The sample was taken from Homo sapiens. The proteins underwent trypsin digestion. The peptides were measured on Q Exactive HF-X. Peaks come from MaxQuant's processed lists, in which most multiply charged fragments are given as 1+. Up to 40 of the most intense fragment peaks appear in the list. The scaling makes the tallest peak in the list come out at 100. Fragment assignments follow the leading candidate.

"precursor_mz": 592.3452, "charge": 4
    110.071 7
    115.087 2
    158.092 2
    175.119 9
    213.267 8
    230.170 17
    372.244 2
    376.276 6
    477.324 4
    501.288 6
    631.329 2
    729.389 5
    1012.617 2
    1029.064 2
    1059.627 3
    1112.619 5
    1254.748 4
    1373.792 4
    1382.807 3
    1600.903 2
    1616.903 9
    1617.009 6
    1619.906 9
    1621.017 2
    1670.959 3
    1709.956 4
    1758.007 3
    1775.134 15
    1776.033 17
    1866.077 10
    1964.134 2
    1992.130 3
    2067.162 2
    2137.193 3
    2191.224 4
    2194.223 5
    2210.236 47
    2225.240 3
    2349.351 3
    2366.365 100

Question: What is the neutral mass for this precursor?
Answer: (m/z − 1.00728) × 4 = 2365.352 Da.

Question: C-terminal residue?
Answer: R = arginine.

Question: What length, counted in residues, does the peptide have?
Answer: Residues: 17.

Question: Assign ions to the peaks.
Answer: y1 +R at 175.12, y6 at 729.39, y9 +QVR at 1112.62, y14 at 1866.08, b2 +(tmt)-AA at 372.24, b3 +E at 501.29, b6 +PGK(tmt) at 1012.62, b8 +LE at 1254.75, b9 +Q at 1382.81, b14 at 1992.13, y1-NH3 at 158.09, a14 at 1964.13, precursor at 2366.37, cleaved tag at 230.17

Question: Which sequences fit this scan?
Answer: (tmt)-AAEPGK(tmt)LEQVRPQELSR
Probability correct: 0.99
Other contenders: none

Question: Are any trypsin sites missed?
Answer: Missed sites: 1, after K6.